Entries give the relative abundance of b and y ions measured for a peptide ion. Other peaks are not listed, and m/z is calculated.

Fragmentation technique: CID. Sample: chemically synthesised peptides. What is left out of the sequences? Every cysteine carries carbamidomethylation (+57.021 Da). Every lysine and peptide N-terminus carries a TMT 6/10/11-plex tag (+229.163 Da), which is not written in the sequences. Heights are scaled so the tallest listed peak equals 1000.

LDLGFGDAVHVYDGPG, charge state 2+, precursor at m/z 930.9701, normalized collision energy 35
458.2812; 50 [b2]
508.2038; 50 [y5]
515.2354; 50 [y10++]
571.3653; 20 [b3]
607.2722; 30 [y6]
628.3867; 780 [b4]
677.3718; 540 [b11++]
744.3311; 100 [y7]
758.9035; 110 [b12++]
759.8466; 210 [y15++]
775.4551; 20 [b5]
816.4170; 1000 [b13++]
843.3995; 90 [y8]
844.9277; 200 [b14++]
893.4541; 80 [b15++]
914.4366; 30 [y9]
947.5035; 80 [b7]
1018.5406; 280 [b8]
1117.6091; 380 [b9]
1254.6680; 110 [b10]
1353.7365; 100 [b11]
1403.6591; 20 [y14]

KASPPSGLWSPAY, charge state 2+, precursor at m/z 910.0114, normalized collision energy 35
350.1711; 80 [y3]
437.2031; 60 [y4]
513.8210; 90 [b6++]
542.3318; 60 [b7++]
587.4281; 60 [b1]
598.8738; 150 [b8++]
623.2824; 10 [y5]
658.4652; 50 [b2]
691.9135; 230 [b9++]
735.4294; 1000 [b10++]
736.3665; 140 [y6]
745.4973; 200 [b3]
783.9559; 30 [b11++]
793.3879; 30 [y7]
819.4744; 350 [b12++]
842.5500; 30 [b4]
880.4199; 40 [y8]
977.4727; 10 [y9]
1026.6348; 30 [b6]
1074.5255; 110 [y10]
1083.6562; 30 [b7]
1161.5575; 20 [y11]
1196.7404; 120 [b8]
1232.5946; 20 [y12]
1382.8197; 120 [b9]
1469.8517; 170 [b10]

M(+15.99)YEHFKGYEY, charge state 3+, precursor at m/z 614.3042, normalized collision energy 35
311.1237; 40 [y2]
403.6889; 600 [b4++]
474.1871; 80 [y3]
477.2231; 240 [b5++]
518.2711; 200 [y6++]
540.2689; 120 [b2]
586.8005; 1000 [y7++]
655.8520; 600 [b6++]
669.3115; 280 [b3]
684.3627; 160 [b7++]
732.8535; 40 [y9++]
765.8944; 280 [b8++]
806.3704; 240 [b4]
830.4157; 120 [b9++]
888.4664; 360 [y5]
1035.5349; 320 [y6]

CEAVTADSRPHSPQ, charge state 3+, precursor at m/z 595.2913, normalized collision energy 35
244.1292; 210 [y2]
331.1612; 80 [y3]
390.2009; 10 [b1]
404.7067; 170 [y7++]
462.2201; 20 [y8++]
497.7387; 40 [y9++]
519.2435; 50 [b2]
548.2625; 80 [y10++]
565.2729; 150 [y5]
590.2806; 20 [b3]
610.3005; 190 [b9++]
658.8270; 20 [b10++]
689.3490; 100 [b4]
697.8366; 10 [y13++]
721.3740; 10 [y6]
727.3564; 470 [b11++]
770.8724; 1000 [b12++]
790.3967; 50 [b5]
808.4060; 40 [y7]
819.3988; 70 [b13++]
861.4338; 10 [b6]
923.4330; 40 [y8]
976.4607; 190 [b7]
994.4701; 20 [y9]
1095.5178; 10 [y10]